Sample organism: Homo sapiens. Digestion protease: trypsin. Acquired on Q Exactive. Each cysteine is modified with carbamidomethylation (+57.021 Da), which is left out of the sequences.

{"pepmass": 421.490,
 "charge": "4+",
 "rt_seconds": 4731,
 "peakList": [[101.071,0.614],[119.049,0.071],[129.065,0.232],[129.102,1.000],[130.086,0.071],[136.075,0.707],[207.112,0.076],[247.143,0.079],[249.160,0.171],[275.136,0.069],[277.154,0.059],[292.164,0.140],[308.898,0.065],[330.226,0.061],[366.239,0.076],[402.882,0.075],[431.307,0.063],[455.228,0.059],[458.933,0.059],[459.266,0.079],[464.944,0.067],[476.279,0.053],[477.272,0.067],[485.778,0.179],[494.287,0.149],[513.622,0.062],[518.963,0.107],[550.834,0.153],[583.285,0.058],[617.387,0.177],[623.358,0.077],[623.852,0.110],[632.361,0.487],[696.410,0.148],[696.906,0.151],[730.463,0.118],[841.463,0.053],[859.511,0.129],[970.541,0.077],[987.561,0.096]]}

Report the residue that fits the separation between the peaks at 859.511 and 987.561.
It works out to 128.050, which fits glutamine (Q) (residue mass 128.059).

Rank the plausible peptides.
GAYKYIQELWRKK
Estimated confidence: high, 99%

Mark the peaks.
431.307 → y3+
617.387 → y4+
730.463 → y5+
859.511 → y6+
987.561 → y7+
494.287 → y7++
550.834 → y8++
632.361 → y9++
696.410 → y10++
518.963 → y11+++
129.065 → b2+
583.285 → b5+
129.102 → y1-H2O+
130.086 → y1-NH3+
970.541 → y7-NH3+
485.778 → y7-NH3++
623.358 → y9-H2O++
623.852 → y9-NH3++
101.071 → a2+
249.160 → internal YI-CO
277.154 → internal YI
292.164 → internal YK
455.228 → internal YKY
136.075 → Imm-Y
696.906 → y10++ iso1

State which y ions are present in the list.
y3, y4, y5, y6, y7, y8, y9, y10 and y11.

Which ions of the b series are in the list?
b2 and b5.

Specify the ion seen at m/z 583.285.
Assignment for m/z 583.285: b5+, i.e. the first 5 residues (GAYKY), charge 1+.